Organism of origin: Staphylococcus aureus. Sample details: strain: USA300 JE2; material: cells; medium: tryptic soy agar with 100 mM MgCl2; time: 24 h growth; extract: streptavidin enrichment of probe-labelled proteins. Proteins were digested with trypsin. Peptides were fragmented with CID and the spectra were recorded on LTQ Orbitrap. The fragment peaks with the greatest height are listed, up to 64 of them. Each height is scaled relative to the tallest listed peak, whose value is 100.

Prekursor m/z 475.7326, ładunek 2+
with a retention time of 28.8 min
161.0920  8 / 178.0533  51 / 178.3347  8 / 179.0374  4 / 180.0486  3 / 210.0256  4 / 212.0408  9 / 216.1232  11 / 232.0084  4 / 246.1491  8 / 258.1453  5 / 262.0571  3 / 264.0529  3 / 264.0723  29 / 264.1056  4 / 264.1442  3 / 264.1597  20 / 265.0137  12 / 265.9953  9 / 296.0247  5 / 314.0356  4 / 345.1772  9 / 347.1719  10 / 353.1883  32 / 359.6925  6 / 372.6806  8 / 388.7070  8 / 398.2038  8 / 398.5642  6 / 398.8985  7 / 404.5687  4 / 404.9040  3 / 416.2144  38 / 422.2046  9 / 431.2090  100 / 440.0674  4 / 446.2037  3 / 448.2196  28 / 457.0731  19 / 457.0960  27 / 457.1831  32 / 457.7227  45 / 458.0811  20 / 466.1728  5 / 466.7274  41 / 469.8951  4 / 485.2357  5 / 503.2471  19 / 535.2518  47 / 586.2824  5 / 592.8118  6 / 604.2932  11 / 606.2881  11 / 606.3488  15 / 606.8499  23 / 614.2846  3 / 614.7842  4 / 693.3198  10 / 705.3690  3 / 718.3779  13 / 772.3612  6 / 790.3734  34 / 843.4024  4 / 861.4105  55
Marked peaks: y2 +AA (161.0920); y3 +W (347.1719); y4 +T (448.2196); y5 +S (535.2518); y6 +A (606.2881); y7 +S (693.3198); b3 +TGV (258.1453); b4 +S (345.1772); b5 +A (416.2144); b6 +S (503.2471); b7 +T (604.2932); b8 +W (790.3734); b9 +A (861.4105); b5-H2O (398.2038); b6-H2O (485.2357); b7-H2O (586.2824); b8-H2O (772.3612); b9-H2O (843.4024); precursor-H2O++ (466.7274); internal ASTW (446.2037)
Likeliest peptide: TGVSASTWAA
Probability correct: 0.99
Modifications: none
Theoretical neutral mass: 949.4505 Da
Precursor mass error: +0.1 ppm
Share of listed intensity explained: 37%
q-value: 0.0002
Neutral mass: 949.451 Da
Peptide ends: one end was not made by the enzyme
Stretches of unproven order: T1-V3